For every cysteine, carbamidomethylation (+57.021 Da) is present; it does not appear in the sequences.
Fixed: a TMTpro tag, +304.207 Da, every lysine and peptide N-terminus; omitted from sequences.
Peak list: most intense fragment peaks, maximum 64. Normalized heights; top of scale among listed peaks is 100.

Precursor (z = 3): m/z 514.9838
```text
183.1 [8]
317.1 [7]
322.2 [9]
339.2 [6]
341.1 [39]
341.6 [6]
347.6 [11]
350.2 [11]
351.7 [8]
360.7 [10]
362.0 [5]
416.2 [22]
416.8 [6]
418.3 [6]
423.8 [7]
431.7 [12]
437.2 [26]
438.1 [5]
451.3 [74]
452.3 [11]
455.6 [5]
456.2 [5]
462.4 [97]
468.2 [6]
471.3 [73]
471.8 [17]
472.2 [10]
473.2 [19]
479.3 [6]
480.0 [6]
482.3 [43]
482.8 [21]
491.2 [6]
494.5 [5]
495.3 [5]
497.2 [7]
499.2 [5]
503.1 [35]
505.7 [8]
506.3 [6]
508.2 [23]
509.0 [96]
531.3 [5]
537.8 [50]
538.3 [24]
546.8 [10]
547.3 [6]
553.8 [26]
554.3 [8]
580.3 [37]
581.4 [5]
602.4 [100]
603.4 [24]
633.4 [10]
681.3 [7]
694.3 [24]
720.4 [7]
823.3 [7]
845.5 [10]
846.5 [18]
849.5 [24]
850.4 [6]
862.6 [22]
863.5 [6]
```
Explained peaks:
- 451.3: y1 +K
- 580.3: y2 +E
- 471.3: y5++ +PYT
- 418.3: b1 +L
- 531.3: b2 +L
- 602.4: b3 +A
- 350.2: b4++ +P
- 862.6: b5 +Y
- 431.7: b5++
- 482.3: b6++ +T
- 546.8: b7++ +E
- 537.8: b7-H2O++
- 341.1: y3++ or b4-H2O++
- 509.0: p-H2O+++
- 452.3: y1 13C
- 581.4: y2 13C
- 603.4: b3 13C
- 863.5: b5 13C
Call: LLAPYTEK
ID confidence: 99%
Alternatives: none close
Modified residues: only the fixed ones
Chemical formula: C60[13C]14H121N11[15N]4O19
Monoisotopic mass: 1541.9314 Da
Protein: Aminopeptidase N (KY5_2782, A0A291Q7N3)
Measured neutral mass: 1541.930 Da
Stretches of unproven order: none

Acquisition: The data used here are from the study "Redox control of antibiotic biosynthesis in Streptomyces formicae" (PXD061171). The sample was taken from Streptomyces formicae. Experimental condition: material: whole-cell biomass; medium: SFM agar; time: 5 days growth. Protease for the digest: trypsin. Instrument: Orbitrap Eclipse; fragmentation: CID. Fragment tolerance: 0.5 m/z.